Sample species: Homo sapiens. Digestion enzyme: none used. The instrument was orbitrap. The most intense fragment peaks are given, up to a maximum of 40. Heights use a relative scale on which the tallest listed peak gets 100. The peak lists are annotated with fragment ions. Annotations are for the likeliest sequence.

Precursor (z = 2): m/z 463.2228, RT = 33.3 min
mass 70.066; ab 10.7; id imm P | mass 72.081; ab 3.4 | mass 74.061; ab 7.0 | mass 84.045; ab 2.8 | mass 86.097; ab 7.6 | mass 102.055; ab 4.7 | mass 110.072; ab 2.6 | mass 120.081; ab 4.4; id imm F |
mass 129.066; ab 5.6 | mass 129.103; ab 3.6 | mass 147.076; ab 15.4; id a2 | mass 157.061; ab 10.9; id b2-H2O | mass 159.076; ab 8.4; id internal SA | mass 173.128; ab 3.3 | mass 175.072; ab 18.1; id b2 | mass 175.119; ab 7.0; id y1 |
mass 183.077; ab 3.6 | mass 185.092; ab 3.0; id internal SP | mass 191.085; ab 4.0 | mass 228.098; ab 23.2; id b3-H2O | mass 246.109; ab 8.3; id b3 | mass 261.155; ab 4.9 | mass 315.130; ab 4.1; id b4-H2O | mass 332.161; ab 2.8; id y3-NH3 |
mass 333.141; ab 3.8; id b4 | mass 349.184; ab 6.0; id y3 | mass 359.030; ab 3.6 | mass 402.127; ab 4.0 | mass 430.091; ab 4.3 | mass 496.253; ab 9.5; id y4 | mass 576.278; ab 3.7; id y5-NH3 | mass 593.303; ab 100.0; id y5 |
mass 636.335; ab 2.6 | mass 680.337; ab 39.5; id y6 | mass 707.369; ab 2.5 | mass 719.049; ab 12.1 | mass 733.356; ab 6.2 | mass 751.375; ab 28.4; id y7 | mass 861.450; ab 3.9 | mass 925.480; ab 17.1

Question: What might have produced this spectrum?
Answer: SSASPFSSR
Estimated confidence: 99%

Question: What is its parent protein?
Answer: ETS domain-containing protein Elk-3 (ELK3, P41970), residues 234 to 242.

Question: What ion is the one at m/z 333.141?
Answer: The signal at m/z 333.141 corresponds to b4, namely the first 4 residues (SSAS), charge 1+.